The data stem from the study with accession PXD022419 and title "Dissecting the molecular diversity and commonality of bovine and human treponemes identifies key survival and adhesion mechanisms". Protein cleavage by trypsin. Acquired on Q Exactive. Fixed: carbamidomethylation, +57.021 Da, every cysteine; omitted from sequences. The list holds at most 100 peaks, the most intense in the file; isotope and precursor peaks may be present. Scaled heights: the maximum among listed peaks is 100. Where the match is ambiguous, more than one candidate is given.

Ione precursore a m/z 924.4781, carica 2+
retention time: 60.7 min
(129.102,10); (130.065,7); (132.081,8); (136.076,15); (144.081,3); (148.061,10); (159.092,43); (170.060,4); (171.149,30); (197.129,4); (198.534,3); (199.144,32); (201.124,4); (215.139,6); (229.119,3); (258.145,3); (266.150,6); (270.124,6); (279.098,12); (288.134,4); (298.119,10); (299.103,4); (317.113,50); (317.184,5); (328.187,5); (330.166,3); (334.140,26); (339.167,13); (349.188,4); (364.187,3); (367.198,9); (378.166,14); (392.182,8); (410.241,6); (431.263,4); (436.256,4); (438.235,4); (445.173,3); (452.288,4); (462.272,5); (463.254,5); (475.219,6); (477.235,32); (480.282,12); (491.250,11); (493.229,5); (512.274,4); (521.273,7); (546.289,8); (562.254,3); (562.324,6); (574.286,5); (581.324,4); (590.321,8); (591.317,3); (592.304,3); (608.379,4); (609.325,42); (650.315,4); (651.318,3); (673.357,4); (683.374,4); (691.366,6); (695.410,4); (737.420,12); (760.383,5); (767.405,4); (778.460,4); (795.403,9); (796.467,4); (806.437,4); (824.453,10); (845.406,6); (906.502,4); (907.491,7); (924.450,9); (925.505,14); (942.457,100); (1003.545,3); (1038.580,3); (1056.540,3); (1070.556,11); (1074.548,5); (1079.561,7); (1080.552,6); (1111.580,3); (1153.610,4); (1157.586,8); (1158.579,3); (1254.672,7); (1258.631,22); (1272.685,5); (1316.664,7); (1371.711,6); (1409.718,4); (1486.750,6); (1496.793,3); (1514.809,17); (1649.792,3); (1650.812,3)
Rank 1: VVYDITSKPPATIEWE (very strong, 99%)
PTMs: none
Explained intensity: 62%
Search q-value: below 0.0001
Precursor neutral mass: 1846.942 Da
Peak identities:
136.08,imm. Y
148.06,y1
159.09,imm. W
171.15,a2
197.13,IT-H2O internal
199.14,b2
201.12,DI-CO internal
215.14,IT internal
229.12,DI internal
266.15,PPA internal
279.10,YD internal
317.18,TSK internal
330.17,DIT internal
334.14,y2
367.20,PPAT internal
378.17,VYD internal
392.18,YDI internal
410.24,SKPP internal
445.17,y3-H2O
477.24,b4
480.28,PPATI internal
491.25,VYDI internal
493.23,YDIT internal
512.27,PATIE internal
562.32,a5
590.32,b5
609.33,PPATIE internal
673.36,b6-H2O
691.37,b6
760.38,b7-H2O
845.41,y7
906.50,b8
942.46,y8
1003.55,b9
1070.56,y9
1157.59,y10
1254.67,b12-H2O
1258.63,y11
1272.69,b12
1371.71,y12
1486.75,y13
1496.79,b14-H2O
1514.81,b14
1649.79,y14